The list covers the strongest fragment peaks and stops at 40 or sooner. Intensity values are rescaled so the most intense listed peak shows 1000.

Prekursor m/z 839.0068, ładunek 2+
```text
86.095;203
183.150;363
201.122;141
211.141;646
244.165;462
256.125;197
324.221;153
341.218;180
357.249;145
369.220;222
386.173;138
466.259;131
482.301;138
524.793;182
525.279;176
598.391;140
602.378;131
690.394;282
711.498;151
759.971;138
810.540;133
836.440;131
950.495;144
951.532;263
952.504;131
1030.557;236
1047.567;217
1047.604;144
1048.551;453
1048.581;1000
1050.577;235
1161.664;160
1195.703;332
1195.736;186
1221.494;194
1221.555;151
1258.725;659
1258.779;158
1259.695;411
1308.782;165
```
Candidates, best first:
- SAPLIADQAVLQLLPK | 0.99
Mods: none | Calculated mass: 1675.9873 Da | Mass error: +7.0 ppm | Intensity explained: 25% | Observed mass: 1675.999 Da | Stretches of unproven order: S1-A2, A6-A9, V10-L11, Q12-L13, P15-K16
Peak annotations: 86.095 Imm-L/I, 244.165 y2, 256.125 b3, 341.218 a4, 357.249 y3, 369.220 b4, 482.301 b5, 598.391 y5, 759.971 y14^2, 810.540 y7, 1195.703 y11, 1308.782 y12

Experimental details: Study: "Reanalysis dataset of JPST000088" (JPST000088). Sample source (organism): Homo sapiens. Enzyme: trypsin. The mass spectrometer was TripleTOF 5600.